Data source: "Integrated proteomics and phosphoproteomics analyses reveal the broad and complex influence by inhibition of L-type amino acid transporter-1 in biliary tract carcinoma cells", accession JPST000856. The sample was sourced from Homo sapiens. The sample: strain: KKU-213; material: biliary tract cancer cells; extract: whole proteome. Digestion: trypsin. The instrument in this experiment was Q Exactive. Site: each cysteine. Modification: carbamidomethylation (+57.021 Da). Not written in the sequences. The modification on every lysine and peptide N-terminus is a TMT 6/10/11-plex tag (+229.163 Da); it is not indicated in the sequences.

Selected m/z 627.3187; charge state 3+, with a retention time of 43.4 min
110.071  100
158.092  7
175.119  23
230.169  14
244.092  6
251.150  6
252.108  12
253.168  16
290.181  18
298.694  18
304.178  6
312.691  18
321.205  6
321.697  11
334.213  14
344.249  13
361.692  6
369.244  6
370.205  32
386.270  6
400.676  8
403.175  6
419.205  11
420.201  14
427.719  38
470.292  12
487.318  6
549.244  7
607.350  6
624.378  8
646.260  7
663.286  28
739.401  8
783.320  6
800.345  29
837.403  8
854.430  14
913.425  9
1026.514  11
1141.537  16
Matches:
#1 RTHN[Deamidated]DIIHNENMR (0.99)
Modifications: deamidation on N4
Formula: C74[13C]4H127N26[15N]O25S
Precursor mass error: +1.1 ppm
Share of listed intensity explained: 83%
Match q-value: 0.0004
Protein: Ezrin (EZR, P15311)
Protein's organism: Homo sapiens
Identified fragments:
110.071  100 [immonium H]
158.092  7 [y1-NH3]
175.119  23 [y1]
230.169  14 [cleaved tag]
244.092  6 [internal NE]
251.150  6 [internal IH]
252.108  12 [internal HN]
253.168  16 [?]
290.181  18 [?]
298.694  18 [?]
304.178  6 [b3-NH3++]
312.691  18 [b3++]
321.205  6 [?]
321.697  11 [?]
334.213  14 [?]
344.249  13 [?]
361.692  6 [b4-NH3++]
369.244  6 [?]
370.205  32 [b4++]
386.270  6 [b1]
400.676  8 [y6++]
403.175  6 [y3-NH3]
419.205  11 [b5-NH3++]
420.201  14 [y3]
427.719  38 [b5++]
470.292  12 [b2-NH3]
487.318  6 [b2]
549.244  7 [y4]
607.350  6 [b3-NH3]
624.378  8 [b3]
646.260  7 [y5-NH3]
663.286  28 [y5]
739.401  8 [b4]
783.320  6 [y6-NH3]
800.345  29 [y6]
837.403  8 [b5-NH3]
854.430  14 [b5]
913.425  9 [y7]
1026.514  11 [y8]
1141.537  16 [y9]